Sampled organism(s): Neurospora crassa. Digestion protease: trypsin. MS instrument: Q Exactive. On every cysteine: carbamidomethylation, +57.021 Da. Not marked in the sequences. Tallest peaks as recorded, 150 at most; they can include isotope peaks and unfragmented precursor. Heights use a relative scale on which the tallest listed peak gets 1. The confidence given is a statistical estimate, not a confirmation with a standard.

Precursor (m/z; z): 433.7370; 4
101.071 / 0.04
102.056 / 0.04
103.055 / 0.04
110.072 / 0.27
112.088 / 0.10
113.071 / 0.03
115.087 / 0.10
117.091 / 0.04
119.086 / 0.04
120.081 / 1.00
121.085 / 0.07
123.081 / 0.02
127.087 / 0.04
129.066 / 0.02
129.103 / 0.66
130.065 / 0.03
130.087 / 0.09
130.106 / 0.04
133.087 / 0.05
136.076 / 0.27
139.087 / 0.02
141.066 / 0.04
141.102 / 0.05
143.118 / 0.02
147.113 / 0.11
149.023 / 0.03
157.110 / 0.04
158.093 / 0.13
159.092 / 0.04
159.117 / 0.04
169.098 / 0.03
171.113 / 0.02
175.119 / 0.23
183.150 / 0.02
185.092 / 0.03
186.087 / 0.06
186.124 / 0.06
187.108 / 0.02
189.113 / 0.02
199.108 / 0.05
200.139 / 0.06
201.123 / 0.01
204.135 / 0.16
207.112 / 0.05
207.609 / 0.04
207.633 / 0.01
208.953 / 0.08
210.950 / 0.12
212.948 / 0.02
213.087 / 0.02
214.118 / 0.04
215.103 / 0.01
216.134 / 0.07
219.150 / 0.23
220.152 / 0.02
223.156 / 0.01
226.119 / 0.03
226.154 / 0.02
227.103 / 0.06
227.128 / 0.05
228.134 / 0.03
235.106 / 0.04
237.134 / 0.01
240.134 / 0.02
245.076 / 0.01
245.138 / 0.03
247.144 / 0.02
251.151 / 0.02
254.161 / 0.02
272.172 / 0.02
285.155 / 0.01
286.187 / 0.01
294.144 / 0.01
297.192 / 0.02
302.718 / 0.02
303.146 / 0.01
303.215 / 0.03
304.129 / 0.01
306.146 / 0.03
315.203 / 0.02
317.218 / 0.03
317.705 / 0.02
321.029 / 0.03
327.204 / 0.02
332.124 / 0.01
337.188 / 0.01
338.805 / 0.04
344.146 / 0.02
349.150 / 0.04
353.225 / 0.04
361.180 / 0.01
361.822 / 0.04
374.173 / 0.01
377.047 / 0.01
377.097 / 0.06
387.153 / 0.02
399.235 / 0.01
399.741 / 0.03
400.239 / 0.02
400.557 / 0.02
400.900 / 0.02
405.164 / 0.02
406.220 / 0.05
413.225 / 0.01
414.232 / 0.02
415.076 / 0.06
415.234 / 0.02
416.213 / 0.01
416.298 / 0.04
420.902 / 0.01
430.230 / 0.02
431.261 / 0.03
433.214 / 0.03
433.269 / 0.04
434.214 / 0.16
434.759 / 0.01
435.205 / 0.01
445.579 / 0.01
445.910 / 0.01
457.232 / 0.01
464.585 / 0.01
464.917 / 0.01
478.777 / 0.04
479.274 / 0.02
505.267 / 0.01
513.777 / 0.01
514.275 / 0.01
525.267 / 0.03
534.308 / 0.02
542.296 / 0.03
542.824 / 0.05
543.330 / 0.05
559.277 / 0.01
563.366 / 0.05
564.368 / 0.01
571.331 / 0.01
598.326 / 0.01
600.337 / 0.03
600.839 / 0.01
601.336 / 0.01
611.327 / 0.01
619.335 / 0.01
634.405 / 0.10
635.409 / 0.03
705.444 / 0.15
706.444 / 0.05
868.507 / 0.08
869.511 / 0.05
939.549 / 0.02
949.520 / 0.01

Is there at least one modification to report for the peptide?
No reportable modification.

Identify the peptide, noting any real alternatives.
SKVDELKPEFQNIGK
Probability: 99%

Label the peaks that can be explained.
ion	m/z
Q immonium	101.071
E immonium	102.056
F immonium	120.081
F immonium 13C	121.085
y1-H2O+	129.103
y1-NH3+	130.087
y1-H2O+ 13C	130.106
y1+	147.113
y2-H2O+	186.124
y2-NH3+	187.108
b2-NH3+	199.108
y2+	204.135
b2+	216.134
NIG internal	285.155
b3-H2O+	297.192
b3+	315.203
y3+	317.218
VDE internal	344.146
PEF internal	374.173
y4-NH3+	414.232
b4+	430.230
y4+	431.261
VDEL internal	457.232
b9-NH3++	505.267
b9++	513.777
b9++ 13C	514.275
y5-NH3+	542.296
b5+	559.277

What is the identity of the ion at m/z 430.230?
m/z 430.230: b4+, the first 4 residues (SKVD), charge 1+.

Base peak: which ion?
m/z 120.081 = F immonium; the immonium ion of phenylalanine.

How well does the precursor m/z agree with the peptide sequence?
The calculated m/z comes out at 433.7374, for an error of -0.8 ppm.

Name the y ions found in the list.
y1, y2, y3 and y4.